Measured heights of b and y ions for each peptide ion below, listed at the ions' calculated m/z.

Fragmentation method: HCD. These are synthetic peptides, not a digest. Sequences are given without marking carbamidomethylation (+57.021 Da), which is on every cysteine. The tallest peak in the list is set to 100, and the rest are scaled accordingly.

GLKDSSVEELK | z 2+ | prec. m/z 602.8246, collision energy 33
147.113	45	y1
171.113	10	b2
260.197	47	y2
299.208	3	b3
389.239	16	y3
408.709	2	b8^2
414.235	20	b4
501.267	6	b5
517.772	71	y9^2
518.282	45	y4
574.314	6	y10^2
588.299	4	b6
617.350	9	y5
687.367	7	b7
704.383	16	y6
791.415	49	y7
816.410	7	b8
906.441	100	y8
945.452	10	b9
1034.536	31	y9
1058.536	2	b10

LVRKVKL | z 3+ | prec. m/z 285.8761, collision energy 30
132.102	26	y1
260.197	21	y2
322.234	15	y5^2
362.763	16	b6^2
369.261	4	b3
371.769	100	y6^2
487.360	3	y4
497.356	10	b4
596.424	5	b5

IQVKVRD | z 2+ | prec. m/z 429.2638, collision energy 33
242.150	28	b2
259.158	2	y4^2
290.146	5	y2
308.692	2	y5^2
341.218	1	b3
372.722	8	y6^2
389.214	15	y3
517.309	36	y4
616.378	100	y5
744.436	32	y6

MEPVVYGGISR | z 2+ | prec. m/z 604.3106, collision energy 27
261.090	19	b2
358.143	2	b3
432.257	3	y4
457.212	3	b4
474.269	100	y9^2
489.278	15	y5
556.280	3	b5
652.341	33	y6
751.410	41	y7
850.478	7	y8
947.531	43	y9
1076.573	1	y10

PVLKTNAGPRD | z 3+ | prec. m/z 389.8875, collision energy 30
134.045	6	y1
197.128	21	b2
290.146	3	y2
310.213	8	b3
387.199	15	y3
429.725	54	y8^2
444.220	48	y4
486.267	34	y9^2
515.257	42	y5
535.801	28	y10^2
539.355	6	b5
629.300	30	y6
730.348	100	y7
858.443	30	y8

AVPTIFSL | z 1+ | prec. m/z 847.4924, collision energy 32
171.113	19	b2
219.134	12	y2
268.166	7	b3
366.202	11	y3
369.213	14	b4
479.286	8	y4
482.297	12	b5
629.366	6	b6
677.387	100	y6
716.398	6	b7

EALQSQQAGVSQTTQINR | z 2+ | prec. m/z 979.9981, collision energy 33
175.119	15	y1
201.087	31	b2
289.162	36	y2
314.171	13	b3
402.246	23	y3
442.230	12	b4
529.262	9	b5
530.305	19	y4
631.352	23	y5
657.320	9	b6
732.400	26	y6
785.379	6	b7
823.416	1	y15^2
856.416	7	b8
860.458	22	y7
913.437	4	b9
947.490	100	y8
1012.506	3	b10
1046.559	17	y9
1099.538	1	b11
1103.580	92	y10
1174.617	73	y11
1302.676	44	y12
1430.735	19	y13
1517.767	40	y14
1645.825	5	y15

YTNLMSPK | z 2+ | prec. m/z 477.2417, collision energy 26
147.113	3	y1
244.166	22	y2
265.118	33	b2
331.198	23	y3
379.161	8	b3
395.710	2	y7^2
462.238	21	y4
492.245	4	b4
575.322	17	y5
689.365	100	y6
790.413	55	y7